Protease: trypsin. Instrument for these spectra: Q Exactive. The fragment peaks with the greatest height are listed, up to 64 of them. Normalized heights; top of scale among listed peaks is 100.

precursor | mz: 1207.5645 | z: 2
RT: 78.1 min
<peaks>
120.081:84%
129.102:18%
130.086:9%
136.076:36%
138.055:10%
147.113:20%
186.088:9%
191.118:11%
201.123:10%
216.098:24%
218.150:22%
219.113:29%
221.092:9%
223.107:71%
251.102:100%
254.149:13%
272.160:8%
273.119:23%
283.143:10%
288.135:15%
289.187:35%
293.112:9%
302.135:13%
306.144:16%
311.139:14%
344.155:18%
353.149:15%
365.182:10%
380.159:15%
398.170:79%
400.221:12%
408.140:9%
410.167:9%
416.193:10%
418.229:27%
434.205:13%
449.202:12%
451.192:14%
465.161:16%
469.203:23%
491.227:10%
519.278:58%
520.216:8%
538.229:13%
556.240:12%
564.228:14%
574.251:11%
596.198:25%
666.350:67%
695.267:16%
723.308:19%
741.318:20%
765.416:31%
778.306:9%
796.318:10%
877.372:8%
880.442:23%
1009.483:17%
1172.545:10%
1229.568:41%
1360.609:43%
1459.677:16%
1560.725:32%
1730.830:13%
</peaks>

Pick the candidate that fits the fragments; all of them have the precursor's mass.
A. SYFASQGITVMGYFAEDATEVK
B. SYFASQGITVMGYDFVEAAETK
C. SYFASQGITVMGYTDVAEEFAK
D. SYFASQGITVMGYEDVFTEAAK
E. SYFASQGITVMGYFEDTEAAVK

D, that is, SYFASQGITVMGYEDVFTEAAK.

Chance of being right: 0.99
What each peak is: 120.081 is Imm-F; 129.102 is y1-H2O; 130.086 is y1-NH3; 136.076 is Imm-Y; 147.113 is y1; 186.088 is int. QG; 191.118 is int. FA-CO; 201.123 is y2-NH3; 216.098 is int. SQ; 218.150 is y2; 219.113 is int. FA; 221.092 is int. GY; 223.107 is a2; 251.102 is b2; 272.160 is y3-NH3; 273.119 is int. SQG; 283.143 is int. YF-CO; 288.135 is int. FAS-H2O; 289.187 is y3; 293.112 is int. YE; 302.135 is int. TEA; 306.144 is int. FAS; 311.139 is int. YF; 344.155 is int. ASQG; 380.159 is b3-H2O; 398.170 is b3; 400.221 is y4-H2O; 408.140 is int. YED; 418.229 is y4; 434.205 is int. FASQ; 449.202 is int. FTEA; 451.192 is b4-H2O; 465.161 is int. GYED; 469.203 is b4; 519.278 is y5; 538.229 is b5-H2O; 556.240 is b5; 666.350 is y6; 723.308 is b7-H2O; 741.318 is b7; 765.416 is y7; 880.442 is y8; 1009.483 is y9; 1172.545 is y10; 1229.568 is y11; 1360.609 is y12; 1459.677 is y13; 1560.725 is y14; 1730.830 is y16